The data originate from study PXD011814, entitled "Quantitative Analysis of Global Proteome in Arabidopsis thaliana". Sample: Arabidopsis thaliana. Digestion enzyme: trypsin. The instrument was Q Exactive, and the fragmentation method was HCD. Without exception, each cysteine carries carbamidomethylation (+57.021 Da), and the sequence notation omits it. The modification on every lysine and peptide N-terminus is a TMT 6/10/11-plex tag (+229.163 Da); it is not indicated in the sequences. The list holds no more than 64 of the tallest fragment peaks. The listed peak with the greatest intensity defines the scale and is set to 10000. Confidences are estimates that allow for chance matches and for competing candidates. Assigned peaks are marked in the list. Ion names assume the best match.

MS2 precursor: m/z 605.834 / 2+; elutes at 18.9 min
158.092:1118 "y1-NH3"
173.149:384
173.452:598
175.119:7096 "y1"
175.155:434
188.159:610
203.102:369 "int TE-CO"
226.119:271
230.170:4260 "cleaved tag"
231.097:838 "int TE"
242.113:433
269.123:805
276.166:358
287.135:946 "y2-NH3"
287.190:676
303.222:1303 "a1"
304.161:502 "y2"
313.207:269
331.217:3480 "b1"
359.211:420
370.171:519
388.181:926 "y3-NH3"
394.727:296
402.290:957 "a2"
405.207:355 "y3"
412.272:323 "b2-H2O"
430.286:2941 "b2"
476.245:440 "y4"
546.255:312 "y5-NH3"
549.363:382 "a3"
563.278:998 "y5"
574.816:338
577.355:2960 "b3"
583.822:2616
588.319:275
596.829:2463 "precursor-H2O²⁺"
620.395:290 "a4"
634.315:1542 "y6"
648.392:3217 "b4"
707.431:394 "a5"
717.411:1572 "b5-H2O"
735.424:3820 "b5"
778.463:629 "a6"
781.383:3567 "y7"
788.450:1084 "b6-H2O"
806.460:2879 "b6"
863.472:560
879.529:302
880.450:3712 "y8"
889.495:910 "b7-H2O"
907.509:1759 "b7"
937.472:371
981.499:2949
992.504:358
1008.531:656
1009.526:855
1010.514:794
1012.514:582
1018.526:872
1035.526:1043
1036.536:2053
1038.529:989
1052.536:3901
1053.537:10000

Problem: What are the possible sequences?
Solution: TVFASATER
Match probability: 0.99

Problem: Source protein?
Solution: Proteasome subunit beta type-1 (PBF1, P42742), residues 187 to 195.

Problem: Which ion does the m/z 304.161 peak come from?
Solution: m/z 304.161 is labelled y2, which refers to the last 2 residues (ER), charge 1+.

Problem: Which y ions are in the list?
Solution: y1, y2, y3, y4, y5, y6, y7 and y8.